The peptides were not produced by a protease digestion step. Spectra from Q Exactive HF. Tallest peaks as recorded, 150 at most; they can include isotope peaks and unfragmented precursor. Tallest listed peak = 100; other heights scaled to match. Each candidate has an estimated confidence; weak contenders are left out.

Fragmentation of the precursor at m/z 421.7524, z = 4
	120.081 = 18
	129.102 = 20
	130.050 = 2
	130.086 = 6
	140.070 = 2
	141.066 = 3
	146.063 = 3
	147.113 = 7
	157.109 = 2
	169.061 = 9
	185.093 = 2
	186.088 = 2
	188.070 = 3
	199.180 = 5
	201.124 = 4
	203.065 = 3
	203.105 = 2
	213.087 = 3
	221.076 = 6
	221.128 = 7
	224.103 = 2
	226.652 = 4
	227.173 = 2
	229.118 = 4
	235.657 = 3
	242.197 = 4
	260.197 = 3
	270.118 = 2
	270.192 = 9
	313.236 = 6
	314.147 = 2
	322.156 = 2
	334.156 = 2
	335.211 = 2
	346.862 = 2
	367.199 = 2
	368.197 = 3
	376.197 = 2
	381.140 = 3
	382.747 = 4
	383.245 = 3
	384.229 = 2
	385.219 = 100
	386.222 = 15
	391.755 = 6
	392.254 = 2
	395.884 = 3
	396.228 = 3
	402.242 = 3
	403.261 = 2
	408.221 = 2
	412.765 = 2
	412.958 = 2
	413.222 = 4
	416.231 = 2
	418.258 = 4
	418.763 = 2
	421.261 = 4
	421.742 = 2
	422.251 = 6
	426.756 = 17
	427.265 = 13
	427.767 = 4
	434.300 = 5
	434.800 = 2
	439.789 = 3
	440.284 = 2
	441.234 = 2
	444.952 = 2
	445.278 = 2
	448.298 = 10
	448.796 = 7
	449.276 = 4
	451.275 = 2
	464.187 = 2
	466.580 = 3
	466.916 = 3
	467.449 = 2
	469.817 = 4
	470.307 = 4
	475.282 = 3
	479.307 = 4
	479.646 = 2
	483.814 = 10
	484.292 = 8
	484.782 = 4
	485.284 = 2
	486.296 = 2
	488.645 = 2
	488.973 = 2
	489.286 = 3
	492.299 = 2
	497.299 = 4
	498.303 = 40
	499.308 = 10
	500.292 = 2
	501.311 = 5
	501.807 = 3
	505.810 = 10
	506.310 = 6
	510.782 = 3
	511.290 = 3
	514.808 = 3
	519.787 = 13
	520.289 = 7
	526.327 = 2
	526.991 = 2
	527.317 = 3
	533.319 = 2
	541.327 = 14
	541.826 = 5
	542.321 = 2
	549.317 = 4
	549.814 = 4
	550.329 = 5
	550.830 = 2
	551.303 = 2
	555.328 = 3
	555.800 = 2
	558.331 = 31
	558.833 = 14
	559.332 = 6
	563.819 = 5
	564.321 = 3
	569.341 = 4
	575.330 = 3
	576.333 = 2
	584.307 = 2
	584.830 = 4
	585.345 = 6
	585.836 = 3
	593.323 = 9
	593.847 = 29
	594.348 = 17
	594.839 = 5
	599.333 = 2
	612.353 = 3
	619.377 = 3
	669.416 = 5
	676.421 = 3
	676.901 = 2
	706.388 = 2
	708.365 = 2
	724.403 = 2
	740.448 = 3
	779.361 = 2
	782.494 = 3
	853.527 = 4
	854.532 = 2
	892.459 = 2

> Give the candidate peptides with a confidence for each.
RIDIANARAKKLIDS, almost certain

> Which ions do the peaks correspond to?
221.076  y2
334.156  y3
575.330  y5
501.311  y9++
558.331  y10++
593.847  y11++
396.228  y11+++
270.192  b2
385.219  b3
498.303  b4
569.341  b5
555.328  b10++
619.377  b11++
488.645  b13+++
526.991  b14+++
203.065  y2-H2O
492.299  y9-H2O++
549.317  y10-H2O++
549.814  y10-NH3++
368.197  b3-NH3
242.197  a2
470.307  a4
186.088  AN internal
199.180  LI-CO internal
201.124  ID-CO internal
227.173  LI internal
229.118  ID internal
413.222  ANAR internal
386.222  b3 isotope
499.308  b4 isotope
558.833  y10++ isotope
559.332  y10++ 2nd isotope
576.333  y5 isotope
594.348  y11++ isotope

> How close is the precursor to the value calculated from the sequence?
That is an error of +0.8 ppm, since the calculated m/z is 421.7521.

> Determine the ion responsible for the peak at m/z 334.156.
m/z 334.156, ion y3, the last 3 residues (IDS), charge 1+.

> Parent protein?
Synaptosomal-associated protein 23 (SNAP23, O00161), residues 197 to 211.